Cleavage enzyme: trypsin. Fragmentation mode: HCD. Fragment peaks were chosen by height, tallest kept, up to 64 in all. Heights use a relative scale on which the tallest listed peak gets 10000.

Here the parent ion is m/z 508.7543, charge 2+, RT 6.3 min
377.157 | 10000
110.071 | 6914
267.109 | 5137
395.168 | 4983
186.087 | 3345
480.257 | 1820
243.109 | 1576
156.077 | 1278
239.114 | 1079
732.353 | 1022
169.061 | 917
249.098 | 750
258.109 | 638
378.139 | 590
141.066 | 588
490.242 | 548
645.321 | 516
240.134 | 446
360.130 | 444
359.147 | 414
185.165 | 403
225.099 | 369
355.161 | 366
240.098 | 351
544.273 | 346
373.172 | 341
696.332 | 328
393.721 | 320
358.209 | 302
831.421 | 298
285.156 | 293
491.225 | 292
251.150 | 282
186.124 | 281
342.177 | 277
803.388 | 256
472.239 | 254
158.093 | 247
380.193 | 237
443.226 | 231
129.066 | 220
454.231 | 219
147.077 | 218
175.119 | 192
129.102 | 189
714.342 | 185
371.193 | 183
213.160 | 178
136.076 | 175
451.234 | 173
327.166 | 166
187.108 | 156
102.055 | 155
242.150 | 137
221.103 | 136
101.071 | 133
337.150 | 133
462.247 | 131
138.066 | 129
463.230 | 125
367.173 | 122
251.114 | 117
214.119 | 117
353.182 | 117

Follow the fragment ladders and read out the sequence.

The precursor, m/z 508.7543 with charge state 2+, has neutral mass 1015.494 Da.

y fragments, read from the C-terminus, starting with one water and one proton (19.018):
y1 156.077: +137.059 = H
y2 243.109: +87.032 = S
y3 342.177: +99.068 = V
y4 443.226: +101.049 = T
y5 544.273: +101.047 = T
y6 645.321: +101.048 = T
y7 732.353: +87.032 = S
y8 831.421: +99.068 = V
Spacing between the final y ion and MH+: 185.08 = a gap that could be A + N, or G + Q

b ladder (N-terminus first), start = proton (1.007):
b2 186.087: +185.080 = a gap that could be A + N, or G + Q
b3 285.156: +99.069 = V

The steps fix {185.080}VSTTTVSH, where a mass stands for residues that they leave open.

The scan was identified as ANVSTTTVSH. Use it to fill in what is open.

185.080 = AN (calculated 185.080)
Peptide mass: 1015.493 Da (calculated).

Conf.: almost certain
Matched peaks: H immonium at 110.07; y1-H2O at 138.07; y1 at 156.08; a2 at 158.09; b2-NH3 at 169.06; b2 at 186.09; y2-H2O at 225.10; y2 at 243.11; b3 at 285.16; y3 at 342.18; b4-NH3 at 355.16; y4 at 443.23; y5 at 544.27; y6 at 645.32; y7-H2O at 714.34; y7 at 732.35; y8 at 831.42